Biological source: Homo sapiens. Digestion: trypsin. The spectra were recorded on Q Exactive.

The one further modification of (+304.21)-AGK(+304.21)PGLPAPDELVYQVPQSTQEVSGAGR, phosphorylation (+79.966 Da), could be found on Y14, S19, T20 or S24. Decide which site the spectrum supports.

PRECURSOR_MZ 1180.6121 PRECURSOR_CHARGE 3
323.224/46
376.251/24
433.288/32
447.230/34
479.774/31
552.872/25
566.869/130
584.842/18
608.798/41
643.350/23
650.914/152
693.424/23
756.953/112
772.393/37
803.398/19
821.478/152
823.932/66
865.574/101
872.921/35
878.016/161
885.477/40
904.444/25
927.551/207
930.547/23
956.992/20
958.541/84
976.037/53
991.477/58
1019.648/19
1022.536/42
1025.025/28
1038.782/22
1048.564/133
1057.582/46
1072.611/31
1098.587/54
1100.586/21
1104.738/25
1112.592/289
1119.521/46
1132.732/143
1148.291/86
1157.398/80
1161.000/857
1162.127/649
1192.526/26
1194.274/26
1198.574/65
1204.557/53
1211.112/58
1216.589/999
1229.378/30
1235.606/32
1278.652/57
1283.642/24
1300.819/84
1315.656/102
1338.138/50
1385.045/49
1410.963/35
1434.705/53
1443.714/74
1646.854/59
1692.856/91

It is Y14, and not S19, that fits y12 at 1216.589, y13 at 1315.656 and y14 at 1443.714. On the basis of y12 at 1216.589, y13 at 1315.656 and y14 at 1443.714, the site that fits is Y14, not T20. Putting the modification on Y14 matches y12 at 1216.589, y13 at 1315.656 and y14 at 1443.714; putting it on S24 does not. The modification lies on Y14, hence (+304.21)-AGK(+304.21)PGLPAPDELVY(+79.97)QVPQSTQEVSGAGR.

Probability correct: 0.90
Assignments: y5 447.230; y8 +QEV 803.398; y9 +T 904.444; y10 +S 991.477; y12 +PQ 1216.589; y12++ 608.798; y13 +V 1315.656; y14 +Q 1443.714; y22++ 1204.557; y25++ +PGL 1338.138; b1 +(+304.21)-A 376.251; b3 +GK(+304.21) 865.574; b3++ 433.288; b5 +PG 1019.648; b6 +L 1132.732; b6++ 566.869; b8 +PA 1300.819; b8++ 650.914; b10++ +PD 756.953; b11++ +E 821.478; b12++ +L 878.016; b13++ +V 927.551; y12-H2O 1198.574; a6 1104.738